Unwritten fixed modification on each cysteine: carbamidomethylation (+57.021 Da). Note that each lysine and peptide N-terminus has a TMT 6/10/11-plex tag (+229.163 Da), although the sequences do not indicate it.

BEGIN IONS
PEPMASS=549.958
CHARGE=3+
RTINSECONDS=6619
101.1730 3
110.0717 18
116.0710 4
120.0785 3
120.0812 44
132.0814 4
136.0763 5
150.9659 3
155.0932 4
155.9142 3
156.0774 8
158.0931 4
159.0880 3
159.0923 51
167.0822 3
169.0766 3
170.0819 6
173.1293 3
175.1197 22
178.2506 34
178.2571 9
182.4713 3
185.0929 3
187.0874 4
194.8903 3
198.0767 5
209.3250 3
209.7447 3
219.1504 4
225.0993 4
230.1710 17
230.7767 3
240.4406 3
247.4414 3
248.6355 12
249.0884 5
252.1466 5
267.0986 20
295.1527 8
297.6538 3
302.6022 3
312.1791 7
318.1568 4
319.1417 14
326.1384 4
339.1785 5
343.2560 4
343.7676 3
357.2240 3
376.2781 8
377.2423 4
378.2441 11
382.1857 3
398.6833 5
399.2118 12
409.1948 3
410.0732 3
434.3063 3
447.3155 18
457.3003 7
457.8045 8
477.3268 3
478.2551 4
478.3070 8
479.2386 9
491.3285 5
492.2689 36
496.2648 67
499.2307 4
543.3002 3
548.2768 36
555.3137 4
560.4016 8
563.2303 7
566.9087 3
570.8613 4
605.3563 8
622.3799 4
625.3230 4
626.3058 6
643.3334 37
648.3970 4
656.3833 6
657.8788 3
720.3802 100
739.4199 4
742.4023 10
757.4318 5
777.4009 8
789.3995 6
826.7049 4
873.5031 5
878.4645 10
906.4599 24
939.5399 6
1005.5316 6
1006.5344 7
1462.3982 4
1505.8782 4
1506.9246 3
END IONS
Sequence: FDIDWVFPSHR (prob. 99%)
PTMs: only the fixed ones; Monoisotopic mass: 1646.8408 Da; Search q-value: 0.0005; Protein match: Beta-lactamase domain protein (Dhaf_1031, B8FZL7); Location: 218-228; Observed mass: 1646.852 Da
Ion assignments:
110.07: immonium H
120.08: immonium F
158.09: y1-17
159.09: immonium W
167.08: internal PS-18
175.12: y1
185.09: internal PS
225.10: internal SH
230.17: whole tag
248.64: y4^2
295.15: y2-17
312.18: y2
377.24: b1
382.19: y3-17
399.21: y3
478.26: y4-18
479.24: y4-17
492.27: b2
496.26: y4
605.36: b3
625.32: y5-18
626.31: y5-17
643.33: y5
720.38: b4
742.40: y6
878.46: a5
906.46: b5
1005.53: b6
1006.53: b6+i

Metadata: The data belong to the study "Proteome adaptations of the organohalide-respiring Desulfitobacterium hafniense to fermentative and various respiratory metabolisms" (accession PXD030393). The analysed material came from Desulfitobacterium hafniense DCB-2. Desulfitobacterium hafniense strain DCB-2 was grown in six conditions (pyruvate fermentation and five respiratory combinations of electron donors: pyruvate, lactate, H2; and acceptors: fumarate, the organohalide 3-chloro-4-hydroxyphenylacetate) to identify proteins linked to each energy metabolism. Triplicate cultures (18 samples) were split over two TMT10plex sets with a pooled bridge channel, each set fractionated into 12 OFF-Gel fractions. Recorded for this sample: strain: DCB-2; material: cells; extract: OFF-Gel peptide fraction; fraction: 05. Proteins were proteolysed with trypsin. Mass spectrometer: Orbitrap Fusion Lumos. Fragmentation method: HCD.